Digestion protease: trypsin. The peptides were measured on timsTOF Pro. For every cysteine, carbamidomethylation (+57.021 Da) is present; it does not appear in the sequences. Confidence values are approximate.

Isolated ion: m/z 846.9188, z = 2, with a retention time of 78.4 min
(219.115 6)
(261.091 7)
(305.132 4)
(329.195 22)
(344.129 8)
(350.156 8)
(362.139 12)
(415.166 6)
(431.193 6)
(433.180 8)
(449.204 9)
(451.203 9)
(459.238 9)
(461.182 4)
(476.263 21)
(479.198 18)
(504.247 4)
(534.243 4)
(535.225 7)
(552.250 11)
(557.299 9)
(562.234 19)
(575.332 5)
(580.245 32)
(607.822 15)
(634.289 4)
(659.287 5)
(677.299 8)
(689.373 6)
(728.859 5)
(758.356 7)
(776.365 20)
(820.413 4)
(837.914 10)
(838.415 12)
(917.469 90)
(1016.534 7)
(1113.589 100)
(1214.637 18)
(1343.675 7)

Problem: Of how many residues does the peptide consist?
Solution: The peptide has 15 residues.

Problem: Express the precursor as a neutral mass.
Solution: The m/z less the proton mass (1.00728), all multiplied by 2, is 1691.823 Da.

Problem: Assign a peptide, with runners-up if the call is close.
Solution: FAMETPVPMNVFPGR (0.99)

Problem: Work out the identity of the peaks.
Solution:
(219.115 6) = b2
(261.091 7) = int(ME)
(305.132 4) = unknown
(329.195 22) = y3
(344.129 8) = int(MET-H2O)
(350.156 8) = b3
(362.139 12) = int(MET)
(415.166 6) = unknown
(431.193 6) = unknown
(433.180 8) = unknown
(449.204 9) = unknown
(451.203 9) = a4
(459.238 9) = y8 2+
(461.182 4) = b4-H2O
(476.263 21) = y4
(479.198 18) = b4
(504.247 4) = unknown
(534.243 4) = unknown
(535.225 7) = unknown
(552.250 11) = a5
(557.299 9) = y10 2+
(562.234 19) = b5-H2O
(575.332 5) = y5
(580.245 32) = b5
(607.822 15) = y11 2+
(634.289 4) = unknown
(659.287 5) = b6-H2O
(677.299 8) = b6
(689.373 6) = y6
(728.859 5) = y13-H2O 2+
(758.356 7) = b7-H2O
(776.365 20) = b7
(820.413 4) = y7
(837.914 10) = precursor-H2O 2+
(838.415 12) = precursor-H2O 2+ iso1
(917.469 90) = y8
(1016.534 7) = y9
(1113.589 100) = y10
(1214.637 18) = y11
(1343.675 7) = y12

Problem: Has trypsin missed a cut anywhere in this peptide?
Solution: Zero missed sites.

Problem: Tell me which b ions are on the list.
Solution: b2, b3, b4, b5, b6 and b7.

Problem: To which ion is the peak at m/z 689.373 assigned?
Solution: Assignment for m/z 689.373: y6, i.e. the last 6 residues (NVFPGR), charge 1+.